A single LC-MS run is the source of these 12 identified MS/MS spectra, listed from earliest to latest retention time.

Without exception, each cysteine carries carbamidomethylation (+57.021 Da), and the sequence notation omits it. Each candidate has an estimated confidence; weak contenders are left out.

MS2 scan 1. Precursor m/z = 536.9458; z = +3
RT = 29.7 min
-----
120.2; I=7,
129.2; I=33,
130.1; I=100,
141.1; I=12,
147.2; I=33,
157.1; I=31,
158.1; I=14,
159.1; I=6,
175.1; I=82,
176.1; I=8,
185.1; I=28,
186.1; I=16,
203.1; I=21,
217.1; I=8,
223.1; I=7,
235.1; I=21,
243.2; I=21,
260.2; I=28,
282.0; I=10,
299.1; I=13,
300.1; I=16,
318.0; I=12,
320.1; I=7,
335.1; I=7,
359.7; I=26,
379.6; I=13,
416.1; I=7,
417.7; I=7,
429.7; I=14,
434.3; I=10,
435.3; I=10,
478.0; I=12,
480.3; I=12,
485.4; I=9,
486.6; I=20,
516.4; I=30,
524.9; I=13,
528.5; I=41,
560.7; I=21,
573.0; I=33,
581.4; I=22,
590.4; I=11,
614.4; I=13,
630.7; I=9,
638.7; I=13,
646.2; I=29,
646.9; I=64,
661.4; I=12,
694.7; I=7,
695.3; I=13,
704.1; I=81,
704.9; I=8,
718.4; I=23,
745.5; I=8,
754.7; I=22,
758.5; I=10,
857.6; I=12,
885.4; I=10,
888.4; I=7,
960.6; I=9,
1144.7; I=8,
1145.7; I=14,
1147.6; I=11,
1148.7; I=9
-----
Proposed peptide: TTDFGDDKDRVVIK, probability 0.99
Modifications: none
Molecular formula: C69H113N19O25
Calculated monoisotopic mass: 1607.8155 Da
Protein match: Arginine--tRNA ligase (argS, Q9X5M0)
Location: 288-301
Fragment matches:
| m/z | ion |
|---|---|
| 147.2 | y1 +K |
| 260.2 | y2 +I |
| 614.4 | y5 +RVV |
| 857.6 | y7 +KD |
| 429.7 | y7++ |
| 1144.7 | y10 +GDD |
| 573.0 | y10++ |
| 704.1 | y12++ +DF |
| 754.7 | y13++ +T |
| 203.1 | b2 +TT |
| 318.0 | b3 +D |
| 417.7 | b11+++ |
| 129.2 | y1-H2O |
| 243.2 | y2-NH3 |
| 185.1 | b2-H2O |
| 300.1 | b3-H2O |
| 175.1 | a2 |
| 120.2 | F immonium |

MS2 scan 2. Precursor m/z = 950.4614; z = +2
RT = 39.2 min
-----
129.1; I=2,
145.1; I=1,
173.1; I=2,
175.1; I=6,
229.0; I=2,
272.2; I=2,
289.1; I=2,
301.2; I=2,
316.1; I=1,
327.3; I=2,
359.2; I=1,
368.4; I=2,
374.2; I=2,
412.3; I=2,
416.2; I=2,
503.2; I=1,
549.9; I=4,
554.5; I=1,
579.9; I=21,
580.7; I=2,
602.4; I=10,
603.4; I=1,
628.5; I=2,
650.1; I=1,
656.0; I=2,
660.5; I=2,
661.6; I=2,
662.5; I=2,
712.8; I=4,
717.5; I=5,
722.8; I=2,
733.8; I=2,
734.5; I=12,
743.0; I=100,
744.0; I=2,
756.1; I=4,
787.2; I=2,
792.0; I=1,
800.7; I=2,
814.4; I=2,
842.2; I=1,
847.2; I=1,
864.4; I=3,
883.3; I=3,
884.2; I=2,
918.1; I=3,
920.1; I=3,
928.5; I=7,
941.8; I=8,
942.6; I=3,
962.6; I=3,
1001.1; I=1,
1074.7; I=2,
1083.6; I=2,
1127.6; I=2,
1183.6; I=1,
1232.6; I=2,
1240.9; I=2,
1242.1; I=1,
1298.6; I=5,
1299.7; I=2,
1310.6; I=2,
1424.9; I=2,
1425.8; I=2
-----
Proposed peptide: TAGADPNDLGRDDTVLNR, probability 0.90
Modifications: none
Molecular formula: C76H126N26O31
Calculated monoisotopic mass: 1898.9082 Da
Protein match: N-carbamoyl-L-amino acid hydrolase (MSMEG_1180, A0QRN4)
Location: 165-182
Fragment matches:
| m/z | ion |
|---|---|
| 175.1 | y1 +R |
| 602.4 | y5 |
| 717.5 | y6 +D |
| 579.9 | y10++ |
| 743.0 | y13++ +PND |
| 864.4 | y16++ +GAD |
| 301.2 | b4 |
| 1183.6 | b12 |
| 1298.6 | b13 +D |
| 272.2 | y2-NH3 |
| 941.8 | precursor-H2O++ |
| 603.4 | y5 M+1 |
| 1299.7 | b13 M+1 |

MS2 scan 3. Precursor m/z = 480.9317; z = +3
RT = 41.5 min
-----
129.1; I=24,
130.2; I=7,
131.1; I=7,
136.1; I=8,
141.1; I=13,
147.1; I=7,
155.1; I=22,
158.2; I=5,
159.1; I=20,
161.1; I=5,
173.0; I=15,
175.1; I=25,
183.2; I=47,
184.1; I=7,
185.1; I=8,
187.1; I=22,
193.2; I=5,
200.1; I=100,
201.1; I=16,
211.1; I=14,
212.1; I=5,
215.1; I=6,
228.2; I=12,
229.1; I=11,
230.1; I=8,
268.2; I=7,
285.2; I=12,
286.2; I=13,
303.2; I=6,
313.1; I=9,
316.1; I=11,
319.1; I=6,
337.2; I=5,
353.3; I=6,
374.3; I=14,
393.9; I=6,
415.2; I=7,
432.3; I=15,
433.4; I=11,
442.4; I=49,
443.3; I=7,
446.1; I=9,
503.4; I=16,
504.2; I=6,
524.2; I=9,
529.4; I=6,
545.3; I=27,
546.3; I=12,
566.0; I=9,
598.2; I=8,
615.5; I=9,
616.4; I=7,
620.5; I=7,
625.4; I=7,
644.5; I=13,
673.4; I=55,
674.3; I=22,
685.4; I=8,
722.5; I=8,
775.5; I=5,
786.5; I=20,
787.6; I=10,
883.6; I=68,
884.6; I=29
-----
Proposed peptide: NIGDGTPLGLEAKR, probability 0.99
Modifications: none
Molecular formula: C61H105N19O21
Calculated monoisotopic mass: 1439.7732 Da
Protein match: Adenylate kinase (adk, A0QSH8)
Location: 38-51
Fragment matches:
| m/z | ion |
|---|---|
| 175.1 | y1 +R |
| 303.2 | y2 +K |
| 374.3 | y3 +A |
| 503.4 | y4 +E |
| 673.4 | y6 +GL |
| 337.2 | y6++ |
| 786.5 | y7 +L |
| 393.9 | y7++ |
| 883.6 | y8 +P |
| 442.4 | y8++ |
| 228.2 | b2 +NI |
| 285.2 | b3 +G |
| 158.2 | y1-NH3 |
| 211.1 | b2-NH3 |
| 268.2 | b3-NH3 |
| 200.1 | a2 |
| 674.3 | y6 M+1 |
| 787.6 | y7 M+1 |
| 884.6 | y8 M+1 |

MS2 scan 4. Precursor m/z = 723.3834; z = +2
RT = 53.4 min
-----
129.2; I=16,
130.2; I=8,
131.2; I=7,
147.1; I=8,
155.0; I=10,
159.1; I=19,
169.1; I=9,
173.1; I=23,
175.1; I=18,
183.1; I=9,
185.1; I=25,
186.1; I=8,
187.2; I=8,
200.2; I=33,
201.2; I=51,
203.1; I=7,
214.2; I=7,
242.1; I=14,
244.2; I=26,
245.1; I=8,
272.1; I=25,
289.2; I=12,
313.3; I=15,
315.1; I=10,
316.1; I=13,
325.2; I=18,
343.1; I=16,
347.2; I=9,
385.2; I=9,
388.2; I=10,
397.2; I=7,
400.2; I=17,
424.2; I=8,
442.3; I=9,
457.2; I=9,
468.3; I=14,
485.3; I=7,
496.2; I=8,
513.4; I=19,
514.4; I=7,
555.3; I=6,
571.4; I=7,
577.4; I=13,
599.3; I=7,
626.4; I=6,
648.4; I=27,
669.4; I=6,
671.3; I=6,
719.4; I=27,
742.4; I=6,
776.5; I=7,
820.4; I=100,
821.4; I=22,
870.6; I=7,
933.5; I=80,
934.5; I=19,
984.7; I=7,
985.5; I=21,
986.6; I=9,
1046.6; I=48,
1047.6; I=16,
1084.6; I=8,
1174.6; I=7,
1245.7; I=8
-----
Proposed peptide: AEAQLITAATEATR, probability 0.99
Modifications: none
Molecular formula: C60H104N18O23
Calculated monoisotopic mass: 1444.7522 Da
Protein match: Acetyltransferase, GNAT family (MSMEI_0973, I7FF19)
Location: 27-40
Fragment matches:
| m/z | ion |
|---|---|
| 175.1 | y1 +R |
| 347.2 | y3 +AT |
| 577.4 | y5 +TE |
| 648.4 | y6 +A |
| 719.4 | y7 +A |
| 820.4 | y8 +T |
| 933.5 | y9 +I |
| 1046.6 | y10 +L |
| 1174.6 | y11 +Q |
| 1245.7 | y12 +A |
| 201.2 | b2 +AE |
| 272.1 | b3 +A |
| 400.2 | b4 +Q |
| 626.4 | b6 +LI |
| 183.1 | b2-H2O |
| 496.2 | b5-NH3 |
| 173.1 | a2 |
| 244.2 | a3 |
| 485.3 | a5 |
| 821.4 | y8 M+1 |
| 934.5 | y9 M+1 |
| 1047.6 | y10 M+1 |

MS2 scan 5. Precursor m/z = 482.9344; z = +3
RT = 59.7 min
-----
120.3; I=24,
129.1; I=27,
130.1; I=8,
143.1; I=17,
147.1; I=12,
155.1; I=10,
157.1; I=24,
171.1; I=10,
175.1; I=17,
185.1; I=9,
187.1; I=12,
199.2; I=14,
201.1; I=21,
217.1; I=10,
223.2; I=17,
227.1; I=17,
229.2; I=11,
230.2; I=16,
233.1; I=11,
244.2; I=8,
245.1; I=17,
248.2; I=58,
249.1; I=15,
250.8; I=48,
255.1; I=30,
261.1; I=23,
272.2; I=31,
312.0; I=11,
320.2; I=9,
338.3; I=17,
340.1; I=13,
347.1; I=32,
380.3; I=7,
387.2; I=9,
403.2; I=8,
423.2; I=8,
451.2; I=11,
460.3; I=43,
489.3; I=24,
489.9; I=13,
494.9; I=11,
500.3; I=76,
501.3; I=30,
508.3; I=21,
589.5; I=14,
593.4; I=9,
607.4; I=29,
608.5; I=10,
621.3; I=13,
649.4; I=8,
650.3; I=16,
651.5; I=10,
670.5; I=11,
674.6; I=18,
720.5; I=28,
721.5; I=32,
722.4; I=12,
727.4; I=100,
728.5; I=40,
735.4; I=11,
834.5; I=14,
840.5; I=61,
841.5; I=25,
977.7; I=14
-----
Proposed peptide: VGLAEHLGGIPMPR, probability 0.99
Modifications: none
Molecular formula: C64H107N19O17S
Calculated monoisotopic mass: 1445.7813 Da
Protein match: Broad-specificity linear acyl-CoA dehydrogenase FadE5 (fadE5, Q3L887)
Location: 95-108
Fragment matches:
| m/z | ion |
|---|---|
| 175.1 | y1 +R |
| 272.2 | y2 +P |
| 403.2 | y3 +M |
| 500.3 | y4 +P |
| 250.8 | y4++ |
| 670.5 | y6 +GI |
| 727.4 | y7 +G |
| 840.5 | y8 +L |
| 977.7 | y9 +H |
| 489.3 | y9++ |
| 589.5 | y11++ +AE |
| 674.6 | y13++ +GL |
| 157.1 | b2 +VG |
| 607.4 | b6 |
| 720.5 | b7 +L |
| 834.5 | b9 +GG |
| 380.3 | b8-H2O++ |
| 129.1 | a2 |
| 501.3 | y4 M+1 |
| 608.5 | b6 M+1 |
| 728.5 | y7 M+1 |
| 841.5 | y8 M+1 |

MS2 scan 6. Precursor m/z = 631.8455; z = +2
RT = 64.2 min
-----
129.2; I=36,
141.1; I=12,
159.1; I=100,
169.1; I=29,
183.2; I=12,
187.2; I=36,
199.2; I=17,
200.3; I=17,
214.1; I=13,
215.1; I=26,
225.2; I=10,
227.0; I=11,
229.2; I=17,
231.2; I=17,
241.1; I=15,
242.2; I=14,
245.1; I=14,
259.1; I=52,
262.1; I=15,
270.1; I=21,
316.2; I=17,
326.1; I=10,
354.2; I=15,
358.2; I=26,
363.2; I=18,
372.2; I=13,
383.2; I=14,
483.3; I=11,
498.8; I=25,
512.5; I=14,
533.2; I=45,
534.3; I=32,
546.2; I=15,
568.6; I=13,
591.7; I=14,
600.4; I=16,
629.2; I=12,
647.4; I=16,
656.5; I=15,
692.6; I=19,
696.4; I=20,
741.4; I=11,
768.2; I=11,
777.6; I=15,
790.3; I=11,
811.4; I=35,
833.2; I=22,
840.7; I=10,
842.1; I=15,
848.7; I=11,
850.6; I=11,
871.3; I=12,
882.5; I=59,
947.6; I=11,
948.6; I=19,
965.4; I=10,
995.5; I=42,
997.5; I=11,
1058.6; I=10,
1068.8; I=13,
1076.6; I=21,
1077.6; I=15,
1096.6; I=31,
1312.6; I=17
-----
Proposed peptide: SVETTLVGLTDK, probability 0.90
Modifications: none
Molecular formula: C54H95N13O21
Calculated monoisotopic mass: 1261.6765 Da
Fragment matches:
| m/z | ion |
|---|---|
| 262.1 | y2 +DK |
| 363.2 | y3 +T |
| 533.2 | y5 +GL |
| 947.6 | y9 |
| 1076.6 | y10 +E |
| 187.2 | b2 +SV |
| 316.2 | b3 +E |
| 129.2 | y1-H2O |
| 1058.6 | y10-H2O |
| 169.1 | b2-H2O |
| 882.5 | b9-H2O |
| 159.1 | a2 |
| 1077.6 | y10 M+1 |

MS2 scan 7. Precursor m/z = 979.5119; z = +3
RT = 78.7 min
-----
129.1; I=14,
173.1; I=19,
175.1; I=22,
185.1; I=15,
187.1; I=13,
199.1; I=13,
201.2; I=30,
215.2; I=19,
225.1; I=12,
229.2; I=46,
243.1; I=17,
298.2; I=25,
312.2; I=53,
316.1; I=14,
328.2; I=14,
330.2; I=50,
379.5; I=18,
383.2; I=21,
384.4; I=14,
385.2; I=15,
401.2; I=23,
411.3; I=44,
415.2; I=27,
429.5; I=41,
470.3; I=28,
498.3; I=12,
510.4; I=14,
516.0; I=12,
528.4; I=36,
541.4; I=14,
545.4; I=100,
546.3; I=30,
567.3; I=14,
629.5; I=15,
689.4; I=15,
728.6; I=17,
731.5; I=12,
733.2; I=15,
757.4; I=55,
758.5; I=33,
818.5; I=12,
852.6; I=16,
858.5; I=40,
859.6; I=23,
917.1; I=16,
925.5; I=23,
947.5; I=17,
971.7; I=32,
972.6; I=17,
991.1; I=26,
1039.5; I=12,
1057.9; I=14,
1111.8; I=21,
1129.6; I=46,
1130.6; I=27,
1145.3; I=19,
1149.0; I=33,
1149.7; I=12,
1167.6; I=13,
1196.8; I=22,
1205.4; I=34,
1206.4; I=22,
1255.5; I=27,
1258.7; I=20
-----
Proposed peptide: LDTVVLSTQHADGIDLEGTLTPDIREK, probability 0.90
Modifications: none
Molecular formula: C126H210N34O46
Calculated monoisotopic mass: 2935.5138 Da
Protein match: S-adenosylmethionine synthase (metK, A0QWT3)
Location: 192-218
Fragment matches:
| m/z | ion |
|---|---|
| 545.4 | y4 |
| 757.4 | y6 +PD |
| 379.5 | y6++ |
| 858.5 | y7 +T |
| 971.7 | y8 +L |
| 1129.6 | y10 +GT |
| 1258.7 | y11 +E |
| 1149.0 | y21++ |
| 1205.4 | y22++ +L |
| 229.2 | b2 +LD |
| 330.2 | b3 +T |
| 528.4 | b5 +VV |
| 728.6 | b7 +LS |
| 129.1 | y1-H2O |
| 312.2 | b3-H2O |
| 411.3 | b4-H2O |
| 510.4 | b5-H2O |
| 201.2 | a2 |
| 546.3 | y4 M+1 |
| 758.5 | y6 M+1 |
| 859.6 | y7 M+1 |
| 972.6 | y8 M+1 |
| 1130.6 | y10 M+1 |

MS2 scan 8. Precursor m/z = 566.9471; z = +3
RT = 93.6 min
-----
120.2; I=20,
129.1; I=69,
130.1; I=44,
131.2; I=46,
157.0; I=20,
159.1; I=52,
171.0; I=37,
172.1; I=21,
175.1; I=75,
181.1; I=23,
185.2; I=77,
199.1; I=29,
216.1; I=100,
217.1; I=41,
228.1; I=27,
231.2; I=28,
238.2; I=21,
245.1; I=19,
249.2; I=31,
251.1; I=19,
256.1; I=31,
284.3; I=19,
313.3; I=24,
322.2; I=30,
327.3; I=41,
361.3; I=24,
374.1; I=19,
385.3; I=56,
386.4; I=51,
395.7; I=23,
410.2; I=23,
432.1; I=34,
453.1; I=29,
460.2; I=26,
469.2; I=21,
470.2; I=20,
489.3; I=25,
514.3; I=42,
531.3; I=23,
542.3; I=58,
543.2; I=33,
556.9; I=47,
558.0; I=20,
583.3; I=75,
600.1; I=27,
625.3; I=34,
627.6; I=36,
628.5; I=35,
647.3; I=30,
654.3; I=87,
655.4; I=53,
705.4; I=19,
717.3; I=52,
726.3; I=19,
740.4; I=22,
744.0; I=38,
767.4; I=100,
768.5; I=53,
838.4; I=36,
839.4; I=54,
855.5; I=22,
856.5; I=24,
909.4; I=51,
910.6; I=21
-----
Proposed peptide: TNPSAATM(+15.99)AALANFFR, probability 0.99
Modifications: oxidation on M8
Molecular formula: C74H115N21O23S
Calculated monoisotopic mass: 1697.8195 Da
Fragment matches:
| m/z | ion |
|---|---|
| 175.1 | y1 +R |
| 322.2 | y2 +F |
| 469.2 | y3 +F |
| 583.3 | y4 +N |
| 654.3 | y5 +A |
| 767.4 | y6 +L |
| 838.4 | y7 +A |
| 909.4 | y8 +A |
| 216.1 | b2 +TN |
| 542.3 | b6 |
| 395.7 | b8++ +TM(+15.99) |
| 199.1 | b2-NH3 |
| 453.1 | b5-H2O |
| 625.3 | b7-H2O |
| 157.0 | y1-H2O or b3++ |
| 514.3 | b11-H2O++ or a6 |
| 120.2 | F immonium |
| 768.5 | y6 M+1 |
| 910.6 | y8 M+1 |

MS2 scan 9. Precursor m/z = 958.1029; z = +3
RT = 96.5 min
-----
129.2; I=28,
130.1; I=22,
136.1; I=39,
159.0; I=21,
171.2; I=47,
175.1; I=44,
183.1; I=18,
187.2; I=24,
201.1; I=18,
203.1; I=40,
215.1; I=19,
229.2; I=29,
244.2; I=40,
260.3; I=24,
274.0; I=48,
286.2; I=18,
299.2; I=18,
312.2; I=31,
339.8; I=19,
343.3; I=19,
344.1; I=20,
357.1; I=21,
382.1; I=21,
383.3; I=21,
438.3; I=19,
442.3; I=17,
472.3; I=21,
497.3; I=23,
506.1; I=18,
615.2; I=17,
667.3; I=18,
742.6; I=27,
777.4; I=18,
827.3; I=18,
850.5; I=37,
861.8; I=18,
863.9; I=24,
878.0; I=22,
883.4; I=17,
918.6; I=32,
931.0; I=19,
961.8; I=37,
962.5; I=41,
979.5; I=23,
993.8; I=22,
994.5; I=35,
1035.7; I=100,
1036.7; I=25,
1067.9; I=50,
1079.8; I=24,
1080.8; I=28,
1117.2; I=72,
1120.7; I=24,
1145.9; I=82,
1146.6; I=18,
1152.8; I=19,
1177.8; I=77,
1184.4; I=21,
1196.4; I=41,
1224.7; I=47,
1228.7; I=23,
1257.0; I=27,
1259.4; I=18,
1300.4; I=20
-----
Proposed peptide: SDASGTGYFSAETDSYRTDLLELAM(+15.99)R, probability 0.90
Modifications: oxidation on M25
Molecular formula: C121H186N32O47S
Calculated monoisotopic mass: 2871.2869 Da
Protein match: Xylulose kinase (xylB, I7G1I7)
Location: 171-196
Fragment matches:
| m/z | ion |
|---|---|
| 175.1 | y1 +R |
| 506.1 | y4 +LAM(+15.99) |
| 742.6 | y12++ |
| 850.5 | y14++ +TD |
| 993.8 | y17++ +SAE |
| 1067.9 | y18++ +F |
| 1177.8 | y20++ +GY |
| 1257.0 | y22++ +GT |
| 1300.4 | y23++ +S |
| 203.1 | b2 +SD |
| 274.0 | b3 +A |
| 260.3 | b6++ +SGT |
| 1184.4 | b22++ |
| 136.1 | Y immonium |

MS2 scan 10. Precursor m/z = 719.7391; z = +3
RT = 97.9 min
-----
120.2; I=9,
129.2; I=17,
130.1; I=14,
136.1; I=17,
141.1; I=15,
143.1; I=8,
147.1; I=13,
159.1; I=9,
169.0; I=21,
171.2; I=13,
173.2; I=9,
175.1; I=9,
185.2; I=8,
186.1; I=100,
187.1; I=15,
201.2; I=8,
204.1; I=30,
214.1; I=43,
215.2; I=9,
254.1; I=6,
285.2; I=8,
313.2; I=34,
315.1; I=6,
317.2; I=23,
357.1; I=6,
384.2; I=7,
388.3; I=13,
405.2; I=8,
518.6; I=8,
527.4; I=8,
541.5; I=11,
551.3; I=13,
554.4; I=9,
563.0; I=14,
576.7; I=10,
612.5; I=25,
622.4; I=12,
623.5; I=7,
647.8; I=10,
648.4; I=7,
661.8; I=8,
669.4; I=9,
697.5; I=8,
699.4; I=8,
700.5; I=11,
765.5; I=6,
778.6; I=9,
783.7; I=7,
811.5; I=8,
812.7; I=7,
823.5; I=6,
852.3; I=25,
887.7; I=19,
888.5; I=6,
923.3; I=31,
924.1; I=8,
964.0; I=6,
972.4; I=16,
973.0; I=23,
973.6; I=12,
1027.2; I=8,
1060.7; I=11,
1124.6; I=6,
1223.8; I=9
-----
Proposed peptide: NVVAAGLAERVEVQVAYAIGK, probability 0.99
Modifications: none
Molecular formula: C96H161N27O29
Calculated monoisotopic mass: 2156.1954 Da
Protein match: S-adenosylmethionine synthase (metK, A0QWT3)
Location: 301-321
Fragment matches:
| m/z | ion |
|---|---|
| 147.1 | y1 +K |
| 204.1 | y2 +G |
| 317.2 | y3 +I |
| 159.1 | y3++ |
| 388.3 | y4 +A |
| 551.3 | y5 +Y |
| 622.4 | y6 +A |
| 823.5 | y15++ |
| 852.3 | y16++ +G |
| 887.7 | y17++ +A |
| 923.3 | y18++ +A |
| 973.0 | y19++ +V |
| 214.1 | b2 +NV |
| 313.2 | b3 +V |
| 384.2 | b4 +A |
| 129.2 | y1-H2O |
| 285.2 | a3 |
| 186.1 | a2 or y2-H2O |
| 136.1 | Y immonium |

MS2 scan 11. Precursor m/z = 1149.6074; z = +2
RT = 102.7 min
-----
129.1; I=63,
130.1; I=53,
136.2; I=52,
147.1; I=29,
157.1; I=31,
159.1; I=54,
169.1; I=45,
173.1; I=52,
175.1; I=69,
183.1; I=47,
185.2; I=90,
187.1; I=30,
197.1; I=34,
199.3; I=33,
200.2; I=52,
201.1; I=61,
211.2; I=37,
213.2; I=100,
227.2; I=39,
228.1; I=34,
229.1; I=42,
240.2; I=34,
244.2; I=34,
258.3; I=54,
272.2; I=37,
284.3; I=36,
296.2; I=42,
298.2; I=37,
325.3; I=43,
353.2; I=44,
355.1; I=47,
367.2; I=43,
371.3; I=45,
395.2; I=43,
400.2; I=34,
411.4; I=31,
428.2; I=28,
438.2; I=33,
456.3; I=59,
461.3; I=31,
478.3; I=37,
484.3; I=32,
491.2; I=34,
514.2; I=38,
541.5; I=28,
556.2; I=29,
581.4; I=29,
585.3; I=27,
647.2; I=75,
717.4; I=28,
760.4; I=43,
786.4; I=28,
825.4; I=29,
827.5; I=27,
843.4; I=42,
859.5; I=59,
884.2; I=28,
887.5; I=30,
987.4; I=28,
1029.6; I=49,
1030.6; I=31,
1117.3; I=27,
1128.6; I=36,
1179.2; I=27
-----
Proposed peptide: VIISAPATDEDITIVLGVNDDK, probability 0.90
Modifications: none
Molecular formula: C100H168N24O37
Calculated monoisotopic mass: 2297.2002 Da
Protein match: Glyceraldehyde-3-phosphate dehydrogenase (gapA, A0QWW2)
Location: 125-146
Fragment matches:
| m/z | ion |
|---|---|
| 147.1 | y1 +K |
| 491.2 | y4 +NDD |
| 647.2 | y6 +GV |
| 760.4 | y7 +L |
| 859.5 | y8 +V |
| 987.4 | y19++ |
| 213.2 | b2 +VI |
| 484.3 | b5 +ISA |
| 581.4 | b6 +P |
| 129.1 | y1-H2O |
| 395.2 | b4-H2O |
| 185.2 | a2 |
| 298.2 | a3 |

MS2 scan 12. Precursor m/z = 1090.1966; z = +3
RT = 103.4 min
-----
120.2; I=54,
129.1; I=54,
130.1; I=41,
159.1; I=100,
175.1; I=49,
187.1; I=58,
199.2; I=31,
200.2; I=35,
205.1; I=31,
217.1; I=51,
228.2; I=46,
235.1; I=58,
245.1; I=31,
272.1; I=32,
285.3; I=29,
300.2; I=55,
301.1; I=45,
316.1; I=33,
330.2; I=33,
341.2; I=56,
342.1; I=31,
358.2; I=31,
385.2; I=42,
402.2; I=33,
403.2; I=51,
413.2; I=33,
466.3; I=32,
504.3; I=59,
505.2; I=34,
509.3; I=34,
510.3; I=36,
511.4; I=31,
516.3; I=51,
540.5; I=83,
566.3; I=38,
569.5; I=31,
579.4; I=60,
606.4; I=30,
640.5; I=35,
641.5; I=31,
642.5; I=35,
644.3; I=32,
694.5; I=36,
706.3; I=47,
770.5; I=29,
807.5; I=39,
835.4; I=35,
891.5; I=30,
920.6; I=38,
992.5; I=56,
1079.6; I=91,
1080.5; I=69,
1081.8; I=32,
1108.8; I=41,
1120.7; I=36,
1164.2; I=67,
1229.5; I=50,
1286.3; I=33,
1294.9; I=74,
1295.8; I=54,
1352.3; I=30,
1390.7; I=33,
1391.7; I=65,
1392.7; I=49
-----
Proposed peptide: FGFSEIMMGTLEKDTTSGTDEALLDIYRK, probability 0.90
Modifications: none
Molecular formula: C143H226N34O49S2
Calculated monoisotopic mass: 3267.5679 Da
Protein match: DNA-directed RNA polymerase subunit beta (rpoB, P60281)
Location: 243-271
Fragment matches:
| m/z | ion |
|---|---|
| 466.3 | y3 +YRK |
| 579.4 | y4 +I |
| 694.5 | y5 +D |
| 807.5 | y6 +L |
| 920.6 | y7 +L |
| 1120.7 | y9 +EA |
| 1229.5 | y22++ |
| 1294.9 | y23++ +M |
| 205.1 | b2 +FG |
| 129.1 | y1-H2O |
| 285.3 | y2-H2O |
| 770.5 | y21-H2O+++ or y21-NH3+++ |
| 120.2 | F immonium |

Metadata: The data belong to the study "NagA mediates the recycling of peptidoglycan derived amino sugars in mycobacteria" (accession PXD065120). Species of origin: Mycolicibacterium smegmatis. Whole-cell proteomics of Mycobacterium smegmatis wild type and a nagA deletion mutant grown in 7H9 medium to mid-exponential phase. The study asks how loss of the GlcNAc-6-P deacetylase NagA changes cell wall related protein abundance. Conditions of this sample: material: whole cells; medium: Middlebrook 7H9; time: mid-exponential phase (OD600 0.8); genotype: wild type. The proteins were cleaved with trypsin. MS/MS acquired on Orbitrap Fusion. Low-resolution MS/MS; allow 0.5 m/z on fragment masses.